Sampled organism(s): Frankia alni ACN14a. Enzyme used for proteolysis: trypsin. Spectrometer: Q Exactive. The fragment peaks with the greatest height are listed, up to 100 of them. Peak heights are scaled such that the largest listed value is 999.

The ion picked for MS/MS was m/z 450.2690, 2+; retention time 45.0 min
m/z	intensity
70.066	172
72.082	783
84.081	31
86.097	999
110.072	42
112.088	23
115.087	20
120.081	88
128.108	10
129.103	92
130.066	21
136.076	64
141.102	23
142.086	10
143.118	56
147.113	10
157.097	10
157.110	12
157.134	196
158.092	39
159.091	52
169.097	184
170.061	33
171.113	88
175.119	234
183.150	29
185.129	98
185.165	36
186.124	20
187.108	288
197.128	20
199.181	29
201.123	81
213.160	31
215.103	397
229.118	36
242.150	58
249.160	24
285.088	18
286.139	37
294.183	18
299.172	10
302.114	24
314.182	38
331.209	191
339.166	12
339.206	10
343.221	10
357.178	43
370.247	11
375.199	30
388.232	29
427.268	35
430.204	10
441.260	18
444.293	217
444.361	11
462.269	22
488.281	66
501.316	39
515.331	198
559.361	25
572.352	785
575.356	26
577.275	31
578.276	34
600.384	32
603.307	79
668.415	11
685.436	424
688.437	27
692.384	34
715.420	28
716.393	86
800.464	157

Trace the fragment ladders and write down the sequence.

The precursor appears at m/z 450.2690 with charge 2+; its neutral mass is 898.523 Da.

y ions in order from the C-terminus, measured from water plus a proton (19.018):
y1 175.119: +156.101 = R
y(n) 331.209: +156.090 = maybe R, or G + V; order not shown
y(n) 444.293: +113.084 = L/I
y(n) 515.331: +71.038 = A
y(n) 572.352: +57.021 = G
y(n) 685.436: +113.084 = L/I
y(n) 800.464: +115.028 = D
Mass difference, last y ion to MH+: 99.07 = V

The steps fix VDLGAL[156.090]R, where a mass stands for residues that they leave open. Each L may be isoleucine.

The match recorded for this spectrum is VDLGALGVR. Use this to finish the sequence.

156.090 = GV (calculated 156.090)
Total: 898.524 Da calculated, 898.523 Da from the precursor.

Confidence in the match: almost certain
Ion assignments:
V immonium	72.082
L/I immonium	86.097
R-NH3 immonium	112.088
internal-GV-CO	129.103
internal-LG-CO	143.118
internal-GV	157.097
y1-H2O	157.110
y1-NH3	158.092
internal-LG	171.113
y1	175.119
a2	187.108
internal-DL-CO	201.123
b2	215.103
internal-DL	229.118
internal-LGA	242.150
internal-DLG	286.139
internal-GALG	299.172
y3-NH3	314.182
y3	331.209
y7^2	343.221
internal-DLGA	357.178
y4-NH3	427.268
precursor-H2O^2	441.260
y4	444.293
y5	515.331
y6	572.352
y7-NH3	668.415
y7	685.436
y8	800.464
Another precursor seems to contribute: ALLDLAER, charge 2, m/z 450.76; its peaks: b2 185.129, y3 375.199, y4 488.281, y5 603.307, y6 716.393